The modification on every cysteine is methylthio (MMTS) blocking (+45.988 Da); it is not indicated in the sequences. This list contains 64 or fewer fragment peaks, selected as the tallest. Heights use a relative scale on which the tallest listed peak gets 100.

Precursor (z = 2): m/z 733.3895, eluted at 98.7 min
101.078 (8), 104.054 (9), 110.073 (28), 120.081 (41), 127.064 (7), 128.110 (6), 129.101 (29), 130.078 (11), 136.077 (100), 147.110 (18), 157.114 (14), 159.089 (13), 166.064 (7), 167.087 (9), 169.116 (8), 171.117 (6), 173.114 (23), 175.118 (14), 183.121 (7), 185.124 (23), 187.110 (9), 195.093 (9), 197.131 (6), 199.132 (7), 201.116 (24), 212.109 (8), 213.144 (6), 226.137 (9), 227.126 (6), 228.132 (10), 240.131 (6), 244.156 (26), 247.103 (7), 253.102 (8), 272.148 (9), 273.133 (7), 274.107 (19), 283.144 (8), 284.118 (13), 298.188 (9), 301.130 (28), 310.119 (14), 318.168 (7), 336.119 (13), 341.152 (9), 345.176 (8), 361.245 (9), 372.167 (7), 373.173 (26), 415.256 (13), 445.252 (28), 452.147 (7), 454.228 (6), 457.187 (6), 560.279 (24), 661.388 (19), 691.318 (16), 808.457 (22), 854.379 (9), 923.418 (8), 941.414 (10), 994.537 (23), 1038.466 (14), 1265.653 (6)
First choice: VTGDVWFGSGVTLK
Est. probability: 0.99
PTMs: none; Bond coverage: 6 of 13; Neutral mass: 1464.764 Da
Marked peaks:
imm F 120.081
y1-H2O 129.101
b4 373.173
y9 994.537
y8 808.457
y7 661.388
y3 361.245
a4 345.176
y12 1265.653
b3-H2O 240.131
b5-H2O 454.228

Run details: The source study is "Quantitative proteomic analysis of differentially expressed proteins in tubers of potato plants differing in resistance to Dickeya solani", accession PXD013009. The sample was taken from Solanum tuberosum. Sample details: material: tuber tissue. The digestion used trypsin. Measured on Q Exactive.